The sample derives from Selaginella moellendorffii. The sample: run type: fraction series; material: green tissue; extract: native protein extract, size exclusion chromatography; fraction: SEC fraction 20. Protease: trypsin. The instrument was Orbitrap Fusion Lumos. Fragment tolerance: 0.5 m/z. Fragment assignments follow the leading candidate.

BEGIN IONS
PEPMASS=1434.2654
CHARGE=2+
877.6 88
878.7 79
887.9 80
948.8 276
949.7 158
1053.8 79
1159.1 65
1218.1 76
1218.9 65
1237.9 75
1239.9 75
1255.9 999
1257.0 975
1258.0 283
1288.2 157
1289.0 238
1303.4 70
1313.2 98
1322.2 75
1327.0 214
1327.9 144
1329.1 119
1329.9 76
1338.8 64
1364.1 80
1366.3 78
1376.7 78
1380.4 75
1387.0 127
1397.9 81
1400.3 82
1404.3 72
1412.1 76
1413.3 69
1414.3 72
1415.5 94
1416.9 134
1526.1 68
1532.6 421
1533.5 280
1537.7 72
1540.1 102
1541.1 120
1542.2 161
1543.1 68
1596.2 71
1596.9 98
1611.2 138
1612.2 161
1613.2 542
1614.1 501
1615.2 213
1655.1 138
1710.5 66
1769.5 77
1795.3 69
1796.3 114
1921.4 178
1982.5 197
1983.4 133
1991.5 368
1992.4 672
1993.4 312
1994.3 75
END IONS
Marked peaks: b8 (877.6) | y9 (948.8) | y9 13C (949.7) | y11 (1159.1) | y12-H2O (1237.9) | b12-H2O (1239.9) | y12 (1255.9) | y12 13C (1257.0) | b12 (1258.0) | y13 (1327.0) | y13 13C (1327.9) | y15 (1540.1) | y15 13C (1541.1) | b15 (1542.2) | b15 13C (1543.1) | b16-NH3 (1596.2) | y16 (1611.2) | y16 13C (1612.2) | b16 (1613.2) | b16 13C (1614.1) | y18 (1795.3) | y20 (1991.5)
Call: ATDVDVYIPVAIAVNAPPLPGANAEVYK
Assignment confidence: 30%